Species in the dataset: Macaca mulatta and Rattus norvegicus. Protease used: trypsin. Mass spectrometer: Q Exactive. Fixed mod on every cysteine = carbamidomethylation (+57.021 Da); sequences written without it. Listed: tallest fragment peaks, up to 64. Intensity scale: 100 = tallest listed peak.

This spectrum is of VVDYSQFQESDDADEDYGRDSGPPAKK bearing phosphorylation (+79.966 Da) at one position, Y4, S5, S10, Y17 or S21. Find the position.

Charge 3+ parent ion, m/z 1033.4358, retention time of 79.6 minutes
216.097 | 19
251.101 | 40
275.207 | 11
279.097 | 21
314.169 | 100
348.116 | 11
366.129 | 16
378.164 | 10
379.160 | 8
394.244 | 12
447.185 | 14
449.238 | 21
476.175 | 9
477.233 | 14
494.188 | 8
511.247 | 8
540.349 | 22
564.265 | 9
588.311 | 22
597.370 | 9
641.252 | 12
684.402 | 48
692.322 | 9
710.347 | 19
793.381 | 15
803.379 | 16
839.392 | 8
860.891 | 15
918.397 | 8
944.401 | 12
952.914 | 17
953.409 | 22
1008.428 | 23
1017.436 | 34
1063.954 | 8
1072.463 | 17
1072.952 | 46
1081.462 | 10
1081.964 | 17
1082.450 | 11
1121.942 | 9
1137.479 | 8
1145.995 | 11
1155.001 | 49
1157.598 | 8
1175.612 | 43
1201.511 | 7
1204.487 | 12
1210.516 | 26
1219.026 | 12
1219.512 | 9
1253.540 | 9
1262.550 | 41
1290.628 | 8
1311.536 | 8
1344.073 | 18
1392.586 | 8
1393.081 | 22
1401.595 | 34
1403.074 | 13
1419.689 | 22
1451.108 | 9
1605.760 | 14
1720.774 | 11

On the basis of b_5 at 564.265, b_6 at 692.322 and b_7 at 839.392, the site that fits is S10, not S5. Compatible with b_4 at 477.233, b_5 at 564.265 and b_6 at 692.322: S10. Not compatible: Y4. The signal assigned to y_11 2+ at 588.311, y_11 at 1175.612 and y_13 at 1419.689 is compatible with S10 and not with Y17. The site is S10: VVDYSQFQES[+79.9663]DDADEDYGRDSGPPAKK.

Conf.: 99%
Fragment annotation: 216.097 (SQ internal) | 251.101 (YS internal) | 275.207 (y_2) | 279.097 (DY internal) | 314.169 (b_3) | 348.116 (DYS-H2O internal) | 366.129 (DYS internal) | 378.164 (VDY internal) | 379.160 (YSQ internal) | 394.244 (PPAK internal) | 449.238 (a_4) | 477.233 (b_4) | 494.188 (DYSQ internal) | 540.349 (y_5) | 564.265 (b_5) | 588.311 (y_11 2+) | 597.370 (y_6) | 684.402 (y_7) | 692.322 (b_6) | 710.347 (y_13 2+) | 803.379 (y_15 2+) | 839.392 (b_7) | 860.891 (y_16 2+) | 918.397 (y_17 2+) | 952.914 (y_18-H3PO4 2+) | 953.409 (y_18-H3PO4 2+ M+1) | 1017.436 (y_19-H3PO4 2+) | 1081.462 (y_20-H3PO4 2+) | 1081.964 (y_20-H3PO4 2+ M+1) | 1121.942 (y_20-NH3 2+) | 1155.001 (y_21-H3PO4 2+) | 1157.598 (y_11-H2O) | 1175.612 (y_11) | 1219.026 (y_22-H3PO4 2+) | 1262.550 (y_23-H3PO4 2+) | 1290.628 (y_12) | 1311.536 (y_23 2+) | 1344.073 (y_24-H3PO4 2+) | 1401.595 (y_25-H3PO4 2+) | 1419.689 (y_13) | 1451.108 (y_26-H3PO4 2+) | 1605.760 (y_15) | 1720.774 (y_16)